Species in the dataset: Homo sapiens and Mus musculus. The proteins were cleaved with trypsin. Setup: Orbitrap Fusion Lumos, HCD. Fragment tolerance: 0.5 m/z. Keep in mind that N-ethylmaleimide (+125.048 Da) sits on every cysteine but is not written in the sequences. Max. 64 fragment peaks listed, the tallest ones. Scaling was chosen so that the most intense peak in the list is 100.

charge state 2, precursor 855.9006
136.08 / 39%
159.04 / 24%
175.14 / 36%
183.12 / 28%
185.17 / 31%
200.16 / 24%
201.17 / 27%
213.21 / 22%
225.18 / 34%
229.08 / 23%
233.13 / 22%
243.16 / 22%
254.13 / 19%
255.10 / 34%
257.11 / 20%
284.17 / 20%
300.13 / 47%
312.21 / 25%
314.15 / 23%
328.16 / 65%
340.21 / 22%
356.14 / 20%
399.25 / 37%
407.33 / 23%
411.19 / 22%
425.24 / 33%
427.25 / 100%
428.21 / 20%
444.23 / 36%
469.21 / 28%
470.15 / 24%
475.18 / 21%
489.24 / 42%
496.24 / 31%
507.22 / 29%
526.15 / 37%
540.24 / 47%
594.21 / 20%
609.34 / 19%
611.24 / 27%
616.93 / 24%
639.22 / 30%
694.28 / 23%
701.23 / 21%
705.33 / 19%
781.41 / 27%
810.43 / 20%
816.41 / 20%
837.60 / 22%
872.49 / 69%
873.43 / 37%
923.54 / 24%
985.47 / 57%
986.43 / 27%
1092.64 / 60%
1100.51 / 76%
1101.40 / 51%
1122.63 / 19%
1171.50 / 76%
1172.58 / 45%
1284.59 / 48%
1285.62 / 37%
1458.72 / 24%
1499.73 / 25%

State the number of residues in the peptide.
Its length is 13 residues.

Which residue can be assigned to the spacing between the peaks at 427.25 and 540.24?
Gap 112.99: leucine or isoleucine (L/I), residue mass 113.08.

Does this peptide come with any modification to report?
No reportable modification.

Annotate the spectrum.
175.14 → y1 +R
489.24 → y3 +WQ
781.41 → y5 +YE
985.47 → y7 +GF
1100.51 → y8 +D
1171.50 → y9 +A
1284.59 → y10 +L
328.16 → b2 +CV
427.25 → b3 +V
540.24 → b4 +L
611.24 → b5 +A
201.17 → a1
300.13 → a2
399.25 → a3
136.08 → Imm-Y
159.04 → Imm-W
428.21 → b3 M+1
986.43 → y7 M+1
1101.40 → y8 M+1
1172.58 → y9 M+1
1285.62 → y10 M+1

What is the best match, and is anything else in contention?
CVVLADGFYEWQR
Match probability: 0.99